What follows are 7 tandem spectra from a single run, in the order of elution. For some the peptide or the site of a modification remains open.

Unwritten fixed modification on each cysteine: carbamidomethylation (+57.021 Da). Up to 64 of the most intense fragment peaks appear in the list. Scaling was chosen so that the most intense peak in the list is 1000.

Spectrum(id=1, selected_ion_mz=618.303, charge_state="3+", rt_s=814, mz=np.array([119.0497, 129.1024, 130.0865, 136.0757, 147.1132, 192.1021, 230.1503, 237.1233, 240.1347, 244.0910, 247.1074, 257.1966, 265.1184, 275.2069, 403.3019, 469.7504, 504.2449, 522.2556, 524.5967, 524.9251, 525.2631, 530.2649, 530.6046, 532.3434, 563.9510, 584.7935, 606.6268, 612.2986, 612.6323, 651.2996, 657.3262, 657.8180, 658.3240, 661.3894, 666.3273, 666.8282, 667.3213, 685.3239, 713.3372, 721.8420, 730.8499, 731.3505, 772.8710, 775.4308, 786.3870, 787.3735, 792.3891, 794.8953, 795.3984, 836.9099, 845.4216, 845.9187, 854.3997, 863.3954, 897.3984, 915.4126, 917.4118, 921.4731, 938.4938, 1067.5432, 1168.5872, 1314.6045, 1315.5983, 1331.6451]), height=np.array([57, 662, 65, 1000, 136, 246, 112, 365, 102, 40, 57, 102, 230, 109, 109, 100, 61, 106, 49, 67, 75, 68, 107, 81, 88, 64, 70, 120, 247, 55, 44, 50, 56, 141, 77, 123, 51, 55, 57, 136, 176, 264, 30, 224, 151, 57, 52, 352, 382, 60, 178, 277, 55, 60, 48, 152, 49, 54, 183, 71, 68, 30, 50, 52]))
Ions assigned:
147.1132 → y1
275.2069 → y2
403.3019 → y3
532.3434 → y4
661.3894 → y5
775.4308 → y6
938.4938 → y7
469.7504 → y7++
1067.5432 → y8
1168.5872 → y9
584.7935 → y9++
1331.6451 → y10
666.3273 → y10++
730.8499 → y11++
794.8953 → y12++
530.2649 → y12+++
845.4216 → y13++
563.9510 → y13+++
265.1184 → b2
522.2556 → b4
685.3239 → b5
915.4126 → b7
129.1024 → y1-H2O
130.0865 → y1-NH3
257.1966 → y2-H2O
921.4731 → y7-NH3
525.2631 → y8-H2O++
657.3262 → y10-H2O++
657.8180 → y10-NH3++
721.8420 → y11-H2O++
786.3870 → y12-NH3++
836.9099 → y13-NH3++
247.1074 → b2-H2O
504.2449 → b4-H2O
897.3984 → b7-H2O
237.1233 → a2
612.2986 → precursor-H2O+++
612.6323 → precursor-NH3+++
230.1503 → int. TK
244.0910 → int. NE
136.0757 → immonium Y
658.3240 → y10-NH3++ isotope
666.8282 → y10++ isotope
731.3505 → y11++ isotope
795.3984 → y12++ isotope
845.9187 → y13++ isotope
Matches:
1. YTKEYTEYNEEKKK: 99%
Elemental formula: C83H125N19O29 | Share of listed intensity explained: 86% | Bonds covered: 13 of 13 | From protein: STAM-binding protein (STAMBP, O95630) | Position in protein: 114-127 | Taxon: Homo sapiens

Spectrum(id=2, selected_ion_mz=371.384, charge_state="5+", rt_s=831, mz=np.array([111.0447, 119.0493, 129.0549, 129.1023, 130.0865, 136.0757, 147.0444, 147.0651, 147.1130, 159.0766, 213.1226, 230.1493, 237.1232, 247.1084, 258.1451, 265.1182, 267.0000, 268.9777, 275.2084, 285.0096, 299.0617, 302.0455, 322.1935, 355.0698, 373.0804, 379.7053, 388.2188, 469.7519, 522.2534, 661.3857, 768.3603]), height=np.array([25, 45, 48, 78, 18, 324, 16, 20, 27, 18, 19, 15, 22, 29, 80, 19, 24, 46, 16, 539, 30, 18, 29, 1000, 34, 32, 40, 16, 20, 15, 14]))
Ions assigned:
147.1130 → y1
275.2084 → y2
661.3857 → y5
388.2188 → y6++
469.7519 → y7++
265.1182 → b2
522.2534 → b4
129.1023 → y1-H2O
130.0865 → y1-NH3
322.1935 → y5-H2O++
379.7053 → y6-NH3++
247.1084 → b2-H2O
768.3603 → b6-H2O
237.1232 → a2
136.0757 → immonium Y
Matches:
1. YTKEYTEYNEEKKK: 99%
Elemental formula: C83H125N19O29 | Share of listed intensity explained: 26% | Bonds covered: 7 of 13 | From protein: STAM-binding protein (STAMBP, O95630) | Position in protein: 114-127 | Taxon: Homo sapiens

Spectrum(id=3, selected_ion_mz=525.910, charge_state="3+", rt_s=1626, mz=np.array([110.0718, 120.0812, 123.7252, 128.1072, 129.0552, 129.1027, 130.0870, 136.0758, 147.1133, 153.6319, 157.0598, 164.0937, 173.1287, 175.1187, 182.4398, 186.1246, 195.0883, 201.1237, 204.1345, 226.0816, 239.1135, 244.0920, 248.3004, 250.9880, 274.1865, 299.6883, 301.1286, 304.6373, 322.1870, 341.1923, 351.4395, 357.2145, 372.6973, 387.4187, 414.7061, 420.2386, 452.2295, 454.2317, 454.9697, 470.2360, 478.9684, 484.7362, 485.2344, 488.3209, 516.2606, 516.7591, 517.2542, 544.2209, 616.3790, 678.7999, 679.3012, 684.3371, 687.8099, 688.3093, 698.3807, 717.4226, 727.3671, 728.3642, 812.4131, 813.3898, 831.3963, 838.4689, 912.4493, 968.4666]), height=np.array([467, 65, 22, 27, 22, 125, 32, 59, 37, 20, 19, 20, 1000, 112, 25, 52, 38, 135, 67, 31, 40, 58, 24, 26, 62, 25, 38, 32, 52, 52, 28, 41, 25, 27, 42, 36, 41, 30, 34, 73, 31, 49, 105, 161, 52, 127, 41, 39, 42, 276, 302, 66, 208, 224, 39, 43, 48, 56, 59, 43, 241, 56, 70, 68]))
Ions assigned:
147.1133 → y1
204.1345 → y2
341.1923 → y3
470.2360 → y4
684.3371 → y6
831.3963 → y7
968.4666 → y8
484.7362 → y8++
688.3093 → y11++
201.1237 → b2
129.1027 → y1-H2O
130.0870 → y1-NH3
186.1246 → y2-H2O
452.2295 → y4-H2O
813.3898 → y7-H2O
679.3012 → y11-H2O++
173.1287 → a2
195.0883 → int. HG
301.1286 → int. YH
110.0718 → immonium H
120.0812 → immonium F
136.0758 → immonium Y
Matches:
1. SLEN[Deamidated]YHFVDEHGK: 60%
2. SLENYHFVDEHGK as its M+1 isotope: 40%
From protein: Clathrin interactor 1 (CLINT1, Q14677) | Position in protein: 110-122 | Taxon: Homo sapiens

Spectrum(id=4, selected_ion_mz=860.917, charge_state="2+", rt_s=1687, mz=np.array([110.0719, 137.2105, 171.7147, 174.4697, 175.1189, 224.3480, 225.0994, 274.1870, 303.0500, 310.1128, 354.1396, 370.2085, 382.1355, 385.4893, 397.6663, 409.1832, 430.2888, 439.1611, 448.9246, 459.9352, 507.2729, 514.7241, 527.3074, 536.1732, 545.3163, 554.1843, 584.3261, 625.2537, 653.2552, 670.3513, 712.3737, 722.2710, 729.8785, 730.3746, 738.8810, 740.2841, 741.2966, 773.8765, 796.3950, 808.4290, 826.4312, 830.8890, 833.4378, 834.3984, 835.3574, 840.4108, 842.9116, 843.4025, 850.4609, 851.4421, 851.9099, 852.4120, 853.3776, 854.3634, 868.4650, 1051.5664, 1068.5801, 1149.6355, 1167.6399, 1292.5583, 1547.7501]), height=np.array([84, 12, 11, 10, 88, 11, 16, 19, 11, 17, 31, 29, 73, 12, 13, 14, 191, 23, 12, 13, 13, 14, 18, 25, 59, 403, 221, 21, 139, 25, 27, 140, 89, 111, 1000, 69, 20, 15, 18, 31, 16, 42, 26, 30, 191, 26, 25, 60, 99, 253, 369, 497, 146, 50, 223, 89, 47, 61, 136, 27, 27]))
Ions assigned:
175.1189 → y1
274.1870 → y2
430.2888 → y3
545.3163 → y4
868.4650 → y7
1068.5801 → y9
1167.6399 → y10
584.3261 → y10++
670.3513 → y12++
738.8810 → y13++
796.3950 → y14++
382.1355 → b3
439.1611 → b4
554.1843 → b5
653.2552 → b6
740.2841 → b7
527.3074 → y4-H2O
850.4609 → y7-H2O
851.4421 → y7-NH3
1149.6355 → y10-H2O
729.8785 → y13-H2O++
730.3746 → y13-NH3++
536.1732 → b5-H2O
722.2710 → b7-H2O
835.3574 → b8-H2O
354.1396 → a3
625.2537 → a6
851.9099 → precursor-H2O++
310.1128 → int. DHG
409.1832 → int. HGDV
110.0719 → immonium H
852.4120 → precursor-H2O++ isotope
Matches:
1. [Acetyl]-SDHGDVSLPPEDRVR: 99%
Elemental formula: C71H113N23O27 | Share of listed intensity explained: 85% | Bonds covered: 12 of 14 | From protein: STAM-binding protein (STAMBP, O95630) | Position in protein: 2-16 | Taxon: Homo sapiens

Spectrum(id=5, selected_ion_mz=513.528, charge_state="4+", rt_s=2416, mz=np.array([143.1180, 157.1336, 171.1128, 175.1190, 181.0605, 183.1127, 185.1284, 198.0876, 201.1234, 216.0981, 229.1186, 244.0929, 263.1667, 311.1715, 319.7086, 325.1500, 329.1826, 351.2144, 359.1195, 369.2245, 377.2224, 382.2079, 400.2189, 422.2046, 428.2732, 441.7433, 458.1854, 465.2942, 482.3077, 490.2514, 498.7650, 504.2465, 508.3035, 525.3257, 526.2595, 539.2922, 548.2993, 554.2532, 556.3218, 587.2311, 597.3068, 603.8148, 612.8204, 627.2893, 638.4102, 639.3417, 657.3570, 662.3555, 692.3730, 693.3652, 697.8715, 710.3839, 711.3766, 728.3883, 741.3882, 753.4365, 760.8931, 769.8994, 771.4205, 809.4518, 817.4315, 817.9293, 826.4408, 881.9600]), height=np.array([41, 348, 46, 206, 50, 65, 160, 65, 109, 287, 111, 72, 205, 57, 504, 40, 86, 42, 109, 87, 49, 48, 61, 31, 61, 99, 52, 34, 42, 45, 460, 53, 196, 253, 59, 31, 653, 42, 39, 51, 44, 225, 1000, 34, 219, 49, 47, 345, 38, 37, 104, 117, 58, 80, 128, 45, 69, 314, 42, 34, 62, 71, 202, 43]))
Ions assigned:
175.1190 → y1
428.2732 → y3
525.3257 → y4
263.1667 → y4++
638.4102 → y5
319.7086 → y5++
753.4365 → y6
377.2224 → y6++
441.7433 → y7++
498.7650 → y8++
548.2993 → y9++
612.8204 → y10++
662.3555 → y11++
697.8715 → y12++
741.3882 → y13++
769.8994 → y14++
826.4408 → y15++
185.1284 → b2
400.2189 → b4
657.3570 → b7
728.3883 → b8
508.3035 → y4-NH3
490.2514 → y8-NH3++
539.2922 → y9-H2O++
603.8148 → y10-H2O++
760.8931 → y14-H2O++
817.4315 → y15-H2O++
817.9293 → y15-NH3++
881.9600 → y16-NH3++
382.2079 → b4-H2O
639.3417 → b7-H2O
710.3839 → b8-H2O
809.4518 → b9-H2O
157.1336 → a2
143.1180 → int. LG-CO
171.1128 → int. LG
183.1127 → int. LS-H2O
198.0876 → int. SQ-H2O
201.1234 → int. LS
216.0981 → int. SQ
229.1186 → int. VE
244.0929 → int. NE
311.1715 → int. LSQ-H2O
329.1826 → int. LSQ
351.2144 → int. PPR
359.1195 → int. NED
458.1854 → int. VNED
Matches:
1. ALSQLGSAVEVNEDIPPRR: 99%
Elemental formula: C87H147N27O30 | Share of listed intensity explained: 91% | Bonds covered: 15 of 18 | From protein: STAM-binding protein (STAMBP, O95630) | Position in protein: 17-35 | Taxon: Homo sapiens

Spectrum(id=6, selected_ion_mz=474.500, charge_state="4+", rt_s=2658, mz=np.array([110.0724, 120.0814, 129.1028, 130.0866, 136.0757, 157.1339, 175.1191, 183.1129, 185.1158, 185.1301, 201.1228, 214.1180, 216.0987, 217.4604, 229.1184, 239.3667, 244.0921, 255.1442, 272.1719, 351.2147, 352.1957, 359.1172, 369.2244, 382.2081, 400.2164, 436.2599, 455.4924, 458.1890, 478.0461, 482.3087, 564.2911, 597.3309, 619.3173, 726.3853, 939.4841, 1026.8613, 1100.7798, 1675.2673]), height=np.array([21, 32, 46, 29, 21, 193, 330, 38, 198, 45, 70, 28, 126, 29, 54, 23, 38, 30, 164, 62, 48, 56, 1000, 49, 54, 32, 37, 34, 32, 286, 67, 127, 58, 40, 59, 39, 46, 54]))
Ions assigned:
175.1191 → y1
272.1719 → y2
369.2244 → y3
185.1158 → y3++
482.3087 → y4
597.3309 → y5
726.3853 → y6
939.4841 → y8
185.1301 → b2
400.2164 → b4
255.1442 → y2-NH3
351.2147 → y3-H2O
352.1957 → y3-NH3
382.2081 → b4-H2O
157.1339 → a2
183.1129 → int. LS-H2O
201.1228 → int. LS
214.1180 → int. VN
216.0987 → int. SQ
229.1184 → int. VE
244.0921 → int. NE
359.1172 → int. NED
458.1890 → int. VNED
Matches:
1. ALSQLGSAVEVNEDIPPR: 90%
Elemental formula: C81H135N23O29 | Share of listed intensity explained: 85% | Bonds covered: 9 of 17 | From protein: STAM-binding protein (STAMBP, O95630) | Position in protein: 17-34 | Taxon: Homo sapiens

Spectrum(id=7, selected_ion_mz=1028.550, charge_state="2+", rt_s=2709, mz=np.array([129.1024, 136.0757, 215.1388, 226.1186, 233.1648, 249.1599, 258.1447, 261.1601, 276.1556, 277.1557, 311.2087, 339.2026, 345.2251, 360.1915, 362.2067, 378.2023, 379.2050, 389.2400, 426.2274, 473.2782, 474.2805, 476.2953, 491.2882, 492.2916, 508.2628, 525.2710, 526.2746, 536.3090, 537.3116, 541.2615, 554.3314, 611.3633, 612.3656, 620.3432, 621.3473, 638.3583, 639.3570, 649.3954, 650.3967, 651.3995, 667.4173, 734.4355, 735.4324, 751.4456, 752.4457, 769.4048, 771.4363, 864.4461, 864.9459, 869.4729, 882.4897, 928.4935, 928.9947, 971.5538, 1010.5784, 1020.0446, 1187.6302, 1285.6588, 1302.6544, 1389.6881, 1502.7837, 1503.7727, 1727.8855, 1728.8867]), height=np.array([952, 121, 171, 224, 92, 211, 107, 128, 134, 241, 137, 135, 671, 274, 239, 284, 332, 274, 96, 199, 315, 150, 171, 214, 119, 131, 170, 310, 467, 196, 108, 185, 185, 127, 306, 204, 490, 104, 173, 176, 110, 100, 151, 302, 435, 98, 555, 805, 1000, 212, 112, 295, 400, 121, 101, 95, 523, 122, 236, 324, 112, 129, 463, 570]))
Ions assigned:
345.2251 → y3
771.4363 → y7
971.5538 → y9
1187.6302 → y11
1302.6544 → y12
1389.6881 → y13
1502.7837 → y14
1727.8855 → y17
864.4461 → y17++
928.4935 → y18++
554.3314 → b6
667.4173 → b7
869.4729 → b9
1285.6588 → b13
311.2087 → b3-H2O
1020.0446 → precursor-NH3++
226.1186 → int. PGA
339.2026 → int. PGAL
541.2615 → int. PGALSN[Deamidated]
864.9459 → y17++ isotope
928.9947 → y18++ isotope
1728.8867 → y17 isotope
Matches:
1. SLKPGALSN[Deamidated]SESIPTIDGLR: 90%
Elemental formula: C88H150N24O32 | Share of listed intensity explained: 44% | Bonds covered: 9 of 19 | From protein: STAM-binding protein (STAMBP, O95630) | Position in protein: 236-255 | Taxon: Homo sapiens

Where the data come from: The sample comes from Homo sapiens. Protein cleavage by trypsin. Peptide fragmentation: HCD.